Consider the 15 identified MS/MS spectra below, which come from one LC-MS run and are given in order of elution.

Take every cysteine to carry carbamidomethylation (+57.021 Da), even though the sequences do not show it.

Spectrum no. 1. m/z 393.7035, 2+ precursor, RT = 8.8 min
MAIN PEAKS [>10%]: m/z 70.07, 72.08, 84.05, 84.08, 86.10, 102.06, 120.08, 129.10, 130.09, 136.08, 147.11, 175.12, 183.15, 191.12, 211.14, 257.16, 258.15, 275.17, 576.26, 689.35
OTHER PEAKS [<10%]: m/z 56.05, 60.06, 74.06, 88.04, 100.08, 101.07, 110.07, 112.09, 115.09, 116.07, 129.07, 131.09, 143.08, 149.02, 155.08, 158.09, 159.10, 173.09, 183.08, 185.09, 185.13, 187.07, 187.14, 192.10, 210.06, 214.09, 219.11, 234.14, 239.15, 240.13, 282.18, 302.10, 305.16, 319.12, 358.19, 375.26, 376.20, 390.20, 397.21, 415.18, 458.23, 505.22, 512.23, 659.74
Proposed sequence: PLADDQK (probable)
Calculated mass: 785.3919 Da
Error: +0.7 ppm
Bonds covered: 6 of 6
Precursor neutral mass: 785.392 Da
Order taken from the database: none
Annotated peaks:
- 147.11: y1
- 275.17: y2
- 390.20: y3
- 505.22: y4
- 576.26: y5
- 689.35: y6
- 211.14: b2
- 282.18: b3
- 397.21: b4
- 512.23: b5
- 129.10: y1-H2O
- 130.09: y1-NH3
- 257.16: y2-H2O
- 258.15: y2-NH3
- 183.15: a2
- 185.13: int(LA)
- 187.07: int(AD)
- 302.10: int(ADD)
- 415.18: int(LADD)
- 70.07: immonium P
- 84.05: immonium Q-NH3
- 84.08: immonium K-NH3
- 86.10: immonium L/I
- 88.04: immonium D
- 101.07: immonium Q

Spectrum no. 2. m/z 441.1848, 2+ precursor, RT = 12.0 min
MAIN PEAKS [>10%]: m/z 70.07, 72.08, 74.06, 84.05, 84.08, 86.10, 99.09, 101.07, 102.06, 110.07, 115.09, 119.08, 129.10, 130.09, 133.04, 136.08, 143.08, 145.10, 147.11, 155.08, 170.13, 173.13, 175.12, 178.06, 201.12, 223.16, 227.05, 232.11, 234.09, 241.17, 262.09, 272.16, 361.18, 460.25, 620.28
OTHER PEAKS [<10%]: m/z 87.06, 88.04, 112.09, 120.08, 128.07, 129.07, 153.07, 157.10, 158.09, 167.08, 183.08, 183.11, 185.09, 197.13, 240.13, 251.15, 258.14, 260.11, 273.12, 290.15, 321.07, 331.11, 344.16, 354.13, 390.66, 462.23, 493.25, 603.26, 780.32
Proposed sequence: TCCVADR (secure)
Calculated mass: 880.3531 Da
Error: +2.2 ppm
Bonds covered: 6 of 6
Precursor neutral mass: 880.355 Da
Order taken from the database: none
Annotated peaks:
- 175.12: y1
- 290.15: y2
- 361.18: y3
- 460.25: y4
- 620.28: y5
- 780.32: y6
- 390.66: y6²⁺
- 262.09: b2
- 158.09: y1-NH3
- 273.12: y2-NH3
- 344.16: y3-NH3
- 603.26: y5-NH3
- 74.06: a1
- 234.09: a2
- 72.08: immonium V
- 88.04: immonium D
- 112.09: immonium R-NH3
- 133.04: immonium C(cam)

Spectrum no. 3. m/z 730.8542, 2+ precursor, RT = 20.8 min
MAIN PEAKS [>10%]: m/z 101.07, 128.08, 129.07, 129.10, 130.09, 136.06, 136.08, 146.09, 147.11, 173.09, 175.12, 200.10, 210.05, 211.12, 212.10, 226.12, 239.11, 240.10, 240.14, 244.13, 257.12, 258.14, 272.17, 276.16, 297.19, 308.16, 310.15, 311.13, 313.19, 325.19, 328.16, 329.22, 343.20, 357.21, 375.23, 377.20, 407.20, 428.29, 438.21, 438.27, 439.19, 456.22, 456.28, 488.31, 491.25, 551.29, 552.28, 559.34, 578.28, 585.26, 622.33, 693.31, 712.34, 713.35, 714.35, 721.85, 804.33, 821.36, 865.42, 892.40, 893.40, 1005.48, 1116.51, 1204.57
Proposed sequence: QQAQLAQDSNTEK (secure)
Calculated mass: 1459.6903 Da
Error: +2.4 ppm
Bonds covered: 11 of 12
Protein match: NADH dehydrogenase [ubiquinone] 1 alpha subcomplex subunit 12 (CELE_Y116A8C.30, E8MDW0)
Precursor neutral mass: 1459.694 Da
Order taken from the database: none
Annotated peaks:
- 147.11: y1
- 276.16: y2
- 377.20: y3
- 491.25: y4
- 578.28: y5
- 693.31: y6
- 821.36: y7
- 892.40: y8
- 1005.48: y9
- 1204.57: y11
- 257.12: b2
- 328.16: b3
- 456.22: b4
- 129.10: y1-H2O
- 130.09: y1-NH3
- 258.14: y2-H2O
- 804.33: y7-NH3
- 1116.51: y10-NH3
- 239.11: b2-H2O
- 240.10: b2-NH3
- 310.15: b3-H2O
- 311.13: b3-NH3
- 438.21: b4-H2O
- 439.19: b4-NH3
- 551.29: b5-H2O
- 552.28: b5-NH3
- 622.33: b6-H2O
- 865.42: b8-H2O
- 101.07: a1
- 721.85: precursor-H2O²⁺
- 200.10: int(QA)
- 313.19: int(AQL)

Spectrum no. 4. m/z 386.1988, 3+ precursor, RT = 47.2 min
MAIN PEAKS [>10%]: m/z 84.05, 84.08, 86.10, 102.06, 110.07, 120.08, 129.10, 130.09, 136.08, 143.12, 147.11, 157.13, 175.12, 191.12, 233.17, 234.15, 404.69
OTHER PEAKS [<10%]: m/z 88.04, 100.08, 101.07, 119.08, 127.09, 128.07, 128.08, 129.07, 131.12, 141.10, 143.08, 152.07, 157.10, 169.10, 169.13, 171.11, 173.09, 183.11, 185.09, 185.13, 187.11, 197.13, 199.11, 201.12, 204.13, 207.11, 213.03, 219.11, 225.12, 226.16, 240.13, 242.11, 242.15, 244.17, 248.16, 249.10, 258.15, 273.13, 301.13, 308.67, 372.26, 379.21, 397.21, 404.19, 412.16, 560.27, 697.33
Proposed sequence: AFIQHYYSK (secure)
Calculated mass: 1155.5713 Da
Error: +2.8 ppm
Bonds covered: 6 of 8
Protein match: Probable nuclear transport factor 2 (ran-4, Q21735)
Precursor neutral mass: 1155.575 Da
Order taken from the database: A1-F2, I3-Q4
Annotated peaks:
- 147.11: y1
- 234.15: y2
- 397.21: y3
- 199.11: y3²⁺
- 560.27: y4
- 697.33: y5
- 219.11: b2
- 129.10: y1-H2O
- 130.09: y1-NH3
- 404.19: y6-H2O²⁺
- 404.69: y6-NH3²⁺
- 191.12: a2
- 242.15: int(IQ)
- 273.13: int(HY-CO)
- 301.13: int(HY)
- 379.21: int(IQH)
- 84.05: immonium Q-NH3
- 84.08: immonium K-NH3
- 86.10: immonium L/I
- 101.07: immonium Q
- 110.07: immonium H
- 120.08: immonium F
- 136.08: immonium Y

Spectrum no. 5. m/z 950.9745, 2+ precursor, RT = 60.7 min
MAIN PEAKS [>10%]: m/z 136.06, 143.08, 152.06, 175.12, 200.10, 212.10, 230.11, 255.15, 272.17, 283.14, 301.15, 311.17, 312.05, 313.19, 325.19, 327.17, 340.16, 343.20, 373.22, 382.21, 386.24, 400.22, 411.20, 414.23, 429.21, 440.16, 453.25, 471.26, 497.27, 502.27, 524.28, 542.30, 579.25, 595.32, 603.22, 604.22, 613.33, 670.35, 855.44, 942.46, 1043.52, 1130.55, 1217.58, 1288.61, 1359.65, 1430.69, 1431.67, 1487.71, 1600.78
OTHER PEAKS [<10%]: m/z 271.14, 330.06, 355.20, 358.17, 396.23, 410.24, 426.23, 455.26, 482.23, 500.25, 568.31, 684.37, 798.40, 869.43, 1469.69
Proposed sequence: AASALGAAASSTSGQPAETPR (secure)
Calculated mass: 1899.9286 Da
Error: +3.1 ppm
Bonds covered: 18 of 20
Protein match: Receptor expression-enhancing protein (CELE_F56B3.6, O45108)
Precursor neutral mass: 1899.934 Da
Order taken from the database: P16-A17
Annotated peaks:
- 175.12: y1
- 272.17: y2
- 373.22: y3
- 502.27: y4
- 670.35: y6
- 798.40: y7
- 855.44: y8
- 942.46: y9
- 1043.52: y10
- 1130.55: y11
- 1217.58: y12
- 1288.61: y13
- 1359.65: y14
- 1430.69: y15
- 1487.71: y16
- 1600.78: y17
- 143.08: b2
- 230.11: b3
- 301.15: b4
- 414.23: b5
- 471.26: b6
- 542.30: b7
- 613.33: b8
- 684.37: b9
- 255.15: y2-NH3
- 1469.69: y16-H2O
- 212.10: b3-H2O
- 283.14: b4-H2O
- 396.23: b5-H2O
- 453.25: b6-H2O
- 524.28: b7-H2O
- 595.32: b8-H2O
- 386.24: a5
- 200.10: int(GAA)
- 271.14: int(GAAA)
- 313.19: int(ALGA)
- 343.20: int(ASAL)

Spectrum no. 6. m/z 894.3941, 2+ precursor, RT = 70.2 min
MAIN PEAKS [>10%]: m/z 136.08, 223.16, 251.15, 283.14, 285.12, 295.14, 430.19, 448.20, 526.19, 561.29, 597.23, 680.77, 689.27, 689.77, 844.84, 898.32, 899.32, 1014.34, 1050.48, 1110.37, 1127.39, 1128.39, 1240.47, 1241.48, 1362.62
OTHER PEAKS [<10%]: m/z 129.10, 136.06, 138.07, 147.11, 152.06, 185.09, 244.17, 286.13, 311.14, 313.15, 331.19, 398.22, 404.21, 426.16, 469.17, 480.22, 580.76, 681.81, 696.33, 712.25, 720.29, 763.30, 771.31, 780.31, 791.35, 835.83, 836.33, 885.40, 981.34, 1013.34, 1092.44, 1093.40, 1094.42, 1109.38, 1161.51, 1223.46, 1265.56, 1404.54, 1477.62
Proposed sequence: FYDPSQPEQSYDSPK (secure)
Calculated mass: 1786.7686 Da
Error: +2.8 ppm
Bonds covered: 8 of 14
Protein match: Uncharacterized protein C48B4.10 (C48B4.10, P34364)
Precursor neutral mass: 1786.774 Da
Order taken from the database: F1-Y2, S5-Q6, P7-Q9, S10-D12
Annotated peaks:
- 147.11: y1
- 244.17: y2
- 331.19: y3
- 696.33: y6
- 1050.48: y9
- 1265.56: y11
- 1362.62: y12
- 681.81: y12²⁺
- 1477.62: y13
- 311.14: b2
- 426.16: b3
- 129.10: y1-H2O
- 1161.51: y10-NH3
- 580.76: y10-H2O²⁺
- 720.29: b6-H2O
- 283.14: a2
- 885.40: precursor-H2O²⁺
- 295.14: int(PSQ-H2O)
- 313.15: int(PSQ)
- 136.08: immonium Y

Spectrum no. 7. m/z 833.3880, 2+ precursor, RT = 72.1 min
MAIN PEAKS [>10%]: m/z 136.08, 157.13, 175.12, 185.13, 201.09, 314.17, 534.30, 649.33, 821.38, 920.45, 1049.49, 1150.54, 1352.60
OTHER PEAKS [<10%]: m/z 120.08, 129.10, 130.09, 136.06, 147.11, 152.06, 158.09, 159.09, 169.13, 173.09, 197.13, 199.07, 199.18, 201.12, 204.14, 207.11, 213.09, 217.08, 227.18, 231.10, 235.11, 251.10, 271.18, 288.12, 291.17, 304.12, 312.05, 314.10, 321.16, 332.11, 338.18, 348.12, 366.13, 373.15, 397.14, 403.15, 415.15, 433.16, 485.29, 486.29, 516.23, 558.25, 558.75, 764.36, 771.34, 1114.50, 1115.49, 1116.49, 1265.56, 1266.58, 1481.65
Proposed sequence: LAESDTEVGDDPVYR (secure)
Calculated mass: 1664.7530 Da
Error: +5.1 ppm
Bonds covered: 12 of 14
Protein match: Uncharacterized protein (CELE_R04D3.2, Q21712)
Precursor neutral mass: 1664.761 Da
Order taken from the database: L1-A2, P12-V13
Annotated peaks:
- 175.12: y1
- 338.18: y2
- 534.30: y4
- 649.33: y5
- 764.36: y6
- 821.38: y7
- 920.45: y8
- 1049.49: y9
- 1150.54: y10
- 1265.56: y11
- 1352.60: y12
- 1481.65: y13
- 185.13: b2
- 314.17: b3
- 516.23: b5
- 158.09: y1-NH3
- 321.16: y2-NH3
- 157.13: a2
- 169.13: int(PV-CO)
- 173.09: int(AE-CO)
- 197.13: int(PV)
- 199.07: int(ES-H2O)
- 201.09: int(AE)
- 213.09: int(DP)
- 217.08: int(ES)
- 231.10: int(TE)
- 288.12: int(AES)
- 314.10: int(ESD-H2O)
- 332.11: int(ESD)
- 403.15: int(AESD)
- 136.08: immonium Y

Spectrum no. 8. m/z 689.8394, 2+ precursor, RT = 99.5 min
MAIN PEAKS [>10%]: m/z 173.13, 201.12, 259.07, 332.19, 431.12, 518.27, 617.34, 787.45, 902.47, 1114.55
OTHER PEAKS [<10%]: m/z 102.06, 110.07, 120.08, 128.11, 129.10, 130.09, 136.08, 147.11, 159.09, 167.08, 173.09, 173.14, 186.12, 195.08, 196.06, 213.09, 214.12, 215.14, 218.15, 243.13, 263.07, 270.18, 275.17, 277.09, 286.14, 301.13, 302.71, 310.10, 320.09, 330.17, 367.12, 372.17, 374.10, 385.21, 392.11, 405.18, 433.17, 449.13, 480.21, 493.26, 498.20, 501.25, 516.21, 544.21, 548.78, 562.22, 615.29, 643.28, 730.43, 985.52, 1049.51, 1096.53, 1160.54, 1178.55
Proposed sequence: SIEM[Oxidation]DGLVWGGAK (secure)
Calculated mass: 1377.6599 Da
Error: +3.2 ppm
Bonds covered: 11 of 12
Precursor neutral mass: 1377.664 Da
Order taken from the database: S1-I2
Annotated peaks:
- 147.11: y1
- 218.15: y2
- 275.17: y3
- 332.19: y4
- 518.27: y5
- 617.34: y6
- 730.43: y7
- 787.45: y8
- 902.47: y9
- 1049.51: y10
- 1178.55: y11
- 201.12: b2
- 330.17: b3
- 129.10: y1-H2O
- 130.09: y1-NH3
- 985.52: y10-CH4SO
- 1114.55: y11-CH4SO
- 1160.54: y11-H2O
- 173.13: a2
- 215.14: int(IE-CO)
- 243.13: int(IE)
- 259.07: int(EM[Oxidation]-H2O)
- 263.07: int(M[Oxidation]D)
- 270.18: int(GLV)
- 277.09: int(EM[Oxidation])
- 286.14: int(DGL)
- 301.13: int(WGG)
- 320.09: int(M[Oxidation]DG)
- 372.17: int(WGGA)
- 374.10: int(EM[Oxidation]D-H2O)
- 385.21: int(DGLV)
- 392.11: int(EM[Oxidation]D)
- 433.17: int(M[Oxidation]DGL)
- 449.13: int(EM[Oxidation]DG)
- 102.06: immonium E
- 159.09: immonium W

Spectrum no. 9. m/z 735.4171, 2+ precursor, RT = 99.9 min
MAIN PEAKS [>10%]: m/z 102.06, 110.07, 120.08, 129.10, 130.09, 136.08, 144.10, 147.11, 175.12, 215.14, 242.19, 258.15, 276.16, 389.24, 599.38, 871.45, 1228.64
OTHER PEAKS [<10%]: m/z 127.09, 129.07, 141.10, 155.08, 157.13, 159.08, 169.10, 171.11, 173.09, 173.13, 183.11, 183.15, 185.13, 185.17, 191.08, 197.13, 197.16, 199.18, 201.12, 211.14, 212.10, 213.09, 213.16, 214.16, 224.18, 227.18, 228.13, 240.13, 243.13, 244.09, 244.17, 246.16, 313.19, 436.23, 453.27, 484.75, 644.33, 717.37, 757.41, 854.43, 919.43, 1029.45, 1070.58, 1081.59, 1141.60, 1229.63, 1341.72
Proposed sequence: KLSAEDLNPLIEK (secure)
Calculated mass: 1468.8137 Da
Error: +4.0 ppm
Bonds covered: 11 of 12
Protein match: SRP54-type proteins GTP-binding domain-containing protein (CELE_F38A1.8, G4RYA5)
Precursor neutral mass: 1468.820 Da
Order taken from the database: E5-D6
Annotated peaks:
- 147.11: y1
- 276.16: y2
- 389.24: y3
- 599.38: y5
- 1070.58: y9
- 1141.60: y10
- 1228.64: y11
- 1341.72: y12
- 242.19: b2
- 644.33: b6
- 757.41: b7
- 871.45: b8
- 436.23: b8²⁺
- 484.75: b9²⁺
- 1081.59: b10
- 129.10: y1-H2O
- 130.09: y1-NH3
- 258.15: y2-H2O
- 224.18: b2-H2O
- 854.43: b8-NH3
- 453.27: int(PLIE)
- 102.06: immonium E

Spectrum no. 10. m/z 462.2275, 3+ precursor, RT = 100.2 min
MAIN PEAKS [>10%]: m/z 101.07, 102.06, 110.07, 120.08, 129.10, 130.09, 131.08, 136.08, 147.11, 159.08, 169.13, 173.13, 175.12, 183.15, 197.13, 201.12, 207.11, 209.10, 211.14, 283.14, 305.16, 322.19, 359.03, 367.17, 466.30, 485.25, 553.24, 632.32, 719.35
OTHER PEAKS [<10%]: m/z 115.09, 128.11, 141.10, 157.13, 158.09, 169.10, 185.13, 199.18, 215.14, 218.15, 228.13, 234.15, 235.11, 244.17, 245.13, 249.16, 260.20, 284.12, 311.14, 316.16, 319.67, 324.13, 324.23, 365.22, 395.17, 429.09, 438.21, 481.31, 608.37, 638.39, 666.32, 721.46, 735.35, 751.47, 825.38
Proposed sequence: SAAHADISFYFR (secure)
Calculated mass: 1383.6571 Da
Error: +2.5 ppm
Bonds covered: 9 of 11
Precursor neutral mass: 1383.661 Da
Order taken from the database: S1-A2, A3-H4
Annotated peaks:
- 175.12: y1
- 322.19: y2
- 485.25: y3
- 632.32: y4
- 719.35: y5
- 159.08: b2
- 367.17: b4
- 438.21: b5
- 553.24: b6
- 666.32: b7
- 158.09: y1-NH3
- 305.16: y2-NH3
- 735.35: b8-H2O
- 131.08: a2
- 324.13: int(HAD)
- 395.17: int(AHAD)
- 110.07: immonium H
- 120.08: immonium F
- 136.08: immonium Y

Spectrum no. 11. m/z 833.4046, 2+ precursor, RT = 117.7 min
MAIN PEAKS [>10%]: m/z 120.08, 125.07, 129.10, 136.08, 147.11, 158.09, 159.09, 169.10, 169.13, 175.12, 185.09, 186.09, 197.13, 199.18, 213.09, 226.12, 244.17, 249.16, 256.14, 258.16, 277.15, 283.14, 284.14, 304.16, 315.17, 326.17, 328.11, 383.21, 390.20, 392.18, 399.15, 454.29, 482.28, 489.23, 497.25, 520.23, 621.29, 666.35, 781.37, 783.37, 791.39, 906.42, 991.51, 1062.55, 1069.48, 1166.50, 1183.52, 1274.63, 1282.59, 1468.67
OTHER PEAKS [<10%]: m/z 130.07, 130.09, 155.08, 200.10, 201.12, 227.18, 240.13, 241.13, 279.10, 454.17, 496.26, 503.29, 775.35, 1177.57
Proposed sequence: LYDPDAPIDYINEK (secure)
Calculated mass: 1664.7934 Da
Error: +0.8 ppm
Bonds covered: 10 of 13
Protein match: Pre-mRNA-splicing factor syf-2 (syf-2, Q09385)
Precursor neutral mass: 1664.795 Da
Order taken from the database: L1-Y2, P7-I8, N12-E13
Annotated peaks:
- 147.11: y1
- 390.20: y3
- 503.29: y4
- 666.35: y5
- 781.37: y6
- 991.51: y8
- 496.26: y8²⁺
- 1062.55: y9
- 1177.57: y10
- 1274.63: y11
- 277.15: b2
- 392.18: b3
- 489.23: b4
- 129.10: y1-H2O
- 130.09: y1-NH3
- 249.16: a2
- 326.17: int(PID)
- 328.11: int(DPD)
- 399.15: int(DPDA)
- 136.08: immonium Y
Probable second peptide in the scan: VPWVNYDGLTSEER [z=2] - y1 175.12, b2 197.13, y2 304.16, b3 383.21, b4 482.28, y4 520.23, y5 621.29, y7 791.39, y8 906.42, y9 1069.48, y10 1183.52, y11 1282.59, y12 1468.67

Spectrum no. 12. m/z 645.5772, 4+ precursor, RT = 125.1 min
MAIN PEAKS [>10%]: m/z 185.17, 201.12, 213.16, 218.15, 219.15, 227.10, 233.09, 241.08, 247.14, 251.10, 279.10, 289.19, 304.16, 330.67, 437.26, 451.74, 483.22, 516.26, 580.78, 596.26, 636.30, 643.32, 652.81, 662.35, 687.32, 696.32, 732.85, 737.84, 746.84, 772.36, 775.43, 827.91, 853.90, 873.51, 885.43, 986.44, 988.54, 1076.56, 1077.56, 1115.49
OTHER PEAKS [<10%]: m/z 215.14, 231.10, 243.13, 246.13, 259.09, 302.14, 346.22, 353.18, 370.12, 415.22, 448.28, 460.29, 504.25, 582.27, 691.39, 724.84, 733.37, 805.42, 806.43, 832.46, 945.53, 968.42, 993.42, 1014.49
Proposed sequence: ERRDNYMPEISTVDPSQLTSIK (probable)
Calculated mass: 2578.2697 Da
Error: +3.9 ppm
Bonds covered: 8 of 21
Protein match: Small ribosomal subunit protein eS17 (rps-17, O01692)
Precursor neutral mass: 2578.280 Da
Order taken from the database: E1-M7, P8-E9, P15-L18, T19-K22
Annotated peaks:
- 448.28: y4
- 873.51: y8
- 437.26: y8²⁺
- 988.54: y9
- 483.22: b7²⁺
- 596.26: b9²⁺
- 652.81: b10²⁺
- 696.32: b11²⁺
- 746.84: b12²⁺
- 853.90: b14²⁺
- 687.32: b11-H2O²⁺
- 737.84: b12-H2O²⁺

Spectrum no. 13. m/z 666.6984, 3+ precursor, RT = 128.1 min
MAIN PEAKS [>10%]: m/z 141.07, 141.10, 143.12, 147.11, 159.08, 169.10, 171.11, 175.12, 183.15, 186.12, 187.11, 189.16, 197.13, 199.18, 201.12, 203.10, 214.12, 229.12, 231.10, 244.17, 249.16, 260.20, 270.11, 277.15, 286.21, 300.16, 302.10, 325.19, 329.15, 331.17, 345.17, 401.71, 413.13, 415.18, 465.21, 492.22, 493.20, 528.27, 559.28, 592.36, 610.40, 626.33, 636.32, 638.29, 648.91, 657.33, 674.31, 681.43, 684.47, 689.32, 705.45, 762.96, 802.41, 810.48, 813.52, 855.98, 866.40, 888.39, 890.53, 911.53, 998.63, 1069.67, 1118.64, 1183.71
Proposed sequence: GTEDADLINAGKEPITLLK (secure)
Calculated mass: 1997.0681 Da
Error: +2.6 ppm
Bonds covered: 12 of 18
Protein match: Probable succinyl-CoA:3-ketoacid coenzyme A transferase, mitochondrial (C05C10.3, Q09450)
Precursor neutral mass: 1997.073 Da
Order taken from the database: G1-T2, D4-A5, G11-K12, P14-L17
Annotated peaks:
- 147.11: y1
- 260.20: y2
- 684.47: y6
- 813.52: y7
- 998.63: y9
- 1069.67: y10
- 1183.71: y11
- 592.36: y11²⁺
- 648.91: y12²⁺
- 705.45: y13²⁺
- 762.96: y14²⁺
- 855.98: y16²⁺
- 159.08: b2
- 141.07: b2-H2O
- 270.11: b3-H2O
- 300.16: int(ADL)
- 302.10: int(DAD)
- 415.18: int(DADL)

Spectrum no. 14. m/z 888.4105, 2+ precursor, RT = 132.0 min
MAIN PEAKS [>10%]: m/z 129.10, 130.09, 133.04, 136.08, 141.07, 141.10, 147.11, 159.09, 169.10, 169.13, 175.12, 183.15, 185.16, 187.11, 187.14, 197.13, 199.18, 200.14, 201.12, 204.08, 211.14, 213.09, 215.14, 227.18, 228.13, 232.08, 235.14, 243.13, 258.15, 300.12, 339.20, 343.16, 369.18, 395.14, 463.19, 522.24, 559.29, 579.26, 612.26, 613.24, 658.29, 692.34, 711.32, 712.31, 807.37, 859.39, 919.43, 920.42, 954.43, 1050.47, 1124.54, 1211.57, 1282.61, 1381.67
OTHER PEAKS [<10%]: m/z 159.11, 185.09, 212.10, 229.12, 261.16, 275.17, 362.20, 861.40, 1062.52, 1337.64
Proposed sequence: CAYVASGLFDLGCSQK (secure)
Calculated mass: 1774.8018 Da
Error: +2.6 ppm
Bonds covered: 13 of 15
Protein match: Chitin-binding domain protein cbd-1 (cbd-1, O45599)
Precursor neutral mass: 1774.806 Da
Order taken from the database: C1-A2, G7-L8
Annotated peaks:
- 147.11: y1
- 275.17: y2
- 362.20: y3
- 522.24: y4
- 579.26: y5
- 692.34: y6
- 807.37: y7
- 954.43: y8
- 1124.54: y10
- 1211.57: y11
- 1282.61: y12
- 1381.67: y13
- 232.08: b2
- 395.14: b3
- 129.10: y1-H2O
- 130.09: y1-NH3
- 258.15: y2-NH3
- 133.04: a1
- 204.08: a2
- 201.12: int(DL-CO)
- 229.12: int(DL)
- 136.08: immonium Y

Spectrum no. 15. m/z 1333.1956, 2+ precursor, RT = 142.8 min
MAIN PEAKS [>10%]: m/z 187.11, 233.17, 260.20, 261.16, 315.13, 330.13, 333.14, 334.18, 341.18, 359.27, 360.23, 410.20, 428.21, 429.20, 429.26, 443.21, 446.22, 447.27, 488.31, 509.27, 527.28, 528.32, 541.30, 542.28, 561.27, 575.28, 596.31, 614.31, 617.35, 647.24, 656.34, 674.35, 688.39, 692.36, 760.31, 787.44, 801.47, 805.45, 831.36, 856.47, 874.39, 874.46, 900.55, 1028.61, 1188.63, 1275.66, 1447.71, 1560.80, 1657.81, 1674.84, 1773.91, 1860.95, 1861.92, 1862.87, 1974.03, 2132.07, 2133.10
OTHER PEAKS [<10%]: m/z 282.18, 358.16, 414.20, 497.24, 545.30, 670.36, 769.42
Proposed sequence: LFVSSGTLSVNIDGSCQVLAEEVLK (secure)
Calculated mass: 2664.3680 Da
Error: +3.2 ppm
Bonds covered: 20 of 24
Protein match: ATP synthase subunit delta, mitochondrial (F58F12.1, Q09544)
Precursor neutral mass: 2664.377 Da
Order taken from the database: L1-F2, G6-T7, D13-G14, L24-K25
Annotated peaks:
- 260.20: y2
- 359.27: y3
- 488.31: y4
- 617.35: y5
- 688.39: y6
- 801.47: y7
- 900.55: y8
- 1028.61: y9
- 1188.63: y10
- 1275.66: y11
- 1447.71: y13
- 1560.80: y14
- 1674.84: y15
- 1773.91: y16
- 1860.95: y17
- 1974.03: y18
- 2132.07: y20
- 261.16: b2
- 360.23: b3
- 447.27: b4
- 692.36: b7
- 805.45: b8
- 1657.81: y15-NH3
- 674.35: b7-H2O
- 787.44: b8-H2O
- 233.17: a2
- 187.11: int(VS)
- 330.13: int(AEE)
- 333.14: int(SSGT)
- 334.18: int(FVS)
- 358.16: int(EEV)
- 429.20: int(AEEV)

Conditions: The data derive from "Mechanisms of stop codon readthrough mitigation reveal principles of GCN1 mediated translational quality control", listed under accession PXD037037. The study's record names Caenorhabditis elegans and Homo sapiens. Proteins were proteolysed with trypsin. The mass spectrometer used was Q Exactive HF, with HCD as the fragmentation method.